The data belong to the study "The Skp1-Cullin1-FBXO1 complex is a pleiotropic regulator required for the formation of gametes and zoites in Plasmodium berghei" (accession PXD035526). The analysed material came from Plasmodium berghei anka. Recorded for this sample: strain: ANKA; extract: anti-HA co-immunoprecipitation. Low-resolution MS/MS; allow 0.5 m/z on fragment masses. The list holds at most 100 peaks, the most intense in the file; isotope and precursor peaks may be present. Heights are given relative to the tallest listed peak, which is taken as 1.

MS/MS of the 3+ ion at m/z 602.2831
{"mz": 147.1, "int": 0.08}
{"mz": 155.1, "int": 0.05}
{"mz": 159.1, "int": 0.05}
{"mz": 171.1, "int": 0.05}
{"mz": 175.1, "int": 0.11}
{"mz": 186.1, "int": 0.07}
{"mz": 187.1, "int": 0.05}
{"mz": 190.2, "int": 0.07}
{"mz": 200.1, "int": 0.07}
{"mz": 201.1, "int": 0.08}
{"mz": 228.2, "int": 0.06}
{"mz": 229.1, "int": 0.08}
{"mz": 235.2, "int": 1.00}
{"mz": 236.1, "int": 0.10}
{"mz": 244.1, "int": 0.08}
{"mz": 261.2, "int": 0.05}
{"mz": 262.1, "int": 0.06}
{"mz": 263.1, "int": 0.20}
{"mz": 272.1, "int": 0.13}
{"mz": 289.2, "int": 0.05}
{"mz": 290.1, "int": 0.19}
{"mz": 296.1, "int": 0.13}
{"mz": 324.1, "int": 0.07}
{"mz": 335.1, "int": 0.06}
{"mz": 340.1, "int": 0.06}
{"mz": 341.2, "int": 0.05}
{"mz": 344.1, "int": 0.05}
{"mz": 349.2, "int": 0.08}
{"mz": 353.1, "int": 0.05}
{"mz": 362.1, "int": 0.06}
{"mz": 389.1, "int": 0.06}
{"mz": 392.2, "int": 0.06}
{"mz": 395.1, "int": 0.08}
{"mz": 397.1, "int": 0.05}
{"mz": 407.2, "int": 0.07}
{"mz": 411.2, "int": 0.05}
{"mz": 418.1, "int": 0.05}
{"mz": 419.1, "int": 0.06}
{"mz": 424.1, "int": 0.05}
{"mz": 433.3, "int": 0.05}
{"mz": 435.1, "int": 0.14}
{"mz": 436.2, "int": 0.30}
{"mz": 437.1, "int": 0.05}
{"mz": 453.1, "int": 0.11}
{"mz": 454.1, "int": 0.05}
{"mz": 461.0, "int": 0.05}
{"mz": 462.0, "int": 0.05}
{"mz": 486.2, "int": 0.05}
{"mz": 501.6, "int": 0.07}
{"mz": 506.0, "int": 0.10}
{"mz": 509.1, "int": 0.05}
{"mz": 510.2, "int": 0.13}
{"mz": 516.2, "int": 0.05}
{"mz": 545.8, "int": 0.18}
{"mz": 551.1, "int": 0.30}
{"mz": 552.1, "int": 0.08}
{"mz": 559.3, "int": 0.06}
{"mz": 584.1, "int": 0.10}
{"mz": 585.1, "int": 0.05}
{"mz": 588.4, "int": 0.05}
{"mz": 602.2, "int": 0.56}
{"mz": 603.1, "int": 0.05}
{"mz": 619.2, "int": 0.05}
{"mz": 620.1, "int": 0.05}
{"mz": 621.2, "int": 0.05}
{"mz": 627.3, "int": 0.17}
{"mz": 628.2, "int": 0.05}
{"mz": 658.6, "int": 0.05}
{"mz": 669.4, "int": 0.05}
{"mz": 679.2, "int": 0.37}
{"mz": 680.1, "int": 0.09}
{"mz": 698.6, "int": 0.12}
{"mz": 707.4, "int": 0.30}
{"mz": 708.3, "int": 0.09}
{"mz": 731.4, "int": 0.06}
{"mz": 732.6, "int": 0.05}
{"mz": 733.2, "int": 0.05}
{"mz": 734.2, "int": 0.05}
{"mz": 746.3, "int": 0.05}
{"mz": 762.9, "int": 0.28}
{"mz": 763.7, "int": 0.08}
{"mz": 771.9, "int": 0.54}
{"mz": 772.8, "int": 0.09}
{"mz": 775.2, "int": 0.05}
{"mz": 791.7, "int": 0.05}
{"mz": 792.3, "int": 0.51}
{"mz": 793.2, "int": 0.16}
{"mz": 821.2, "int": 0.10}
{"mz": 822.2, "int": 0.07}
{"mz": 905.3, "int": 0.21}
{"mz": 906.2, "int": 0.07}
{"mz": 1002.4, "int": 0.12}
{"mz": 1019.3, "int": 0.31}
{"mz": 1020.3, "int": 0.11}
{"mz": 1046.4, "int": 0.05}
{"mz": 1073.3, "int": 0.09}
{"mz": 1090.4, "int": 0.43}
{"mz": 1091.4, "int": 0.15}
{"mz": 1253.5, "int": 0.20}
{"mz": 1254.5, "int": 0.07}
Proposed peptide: YVEC(+57.02)YANILKDTC(+57.02)R (0.99)
Modified residues: carbamidomethylation on C4 and carbamidomethylation on C13
Chemical formula: C77H121N21O25S2
Monoisotopic mass: 1803.8284 Da
Cleavages seen: 13 of 13
Neutral mass: 1803.827 Da
Order not fixed by the main ion series: none
Ions assigned: 235.2 [a2]; 771.9 [y12²⁺]; 792.3 [y6]; 1090.4 [y9]; 679.2 [y5]; 1019.3 [y8]; 436.2 [y3]; 707.4 [y11²⁺]; 551.1 [y4]; 762.9 [y12-H2O²⁺]; 905.3 [y7]; 263.1 [b2]; 1253.5 [y10]; 545.8 [y9²⁺]; 627.3 [y10²⁺]; 793.2 [y6 13C]; 1091.4 [y9 13C]; 510.2 [y8²⁺]; 1002.4 [y8-NH3]; 175.1 [y1]; 1020.3 [y8 13C]; 453.1 [y7²⁺]; 821.2 [y13²⁺]; 680.1 [y5 13C]; 906.2 [y7 13C]; 335.1 [y2]; 392.2 [b3]; 418.1 [y3-H2O]; 437.1 [y3 13C]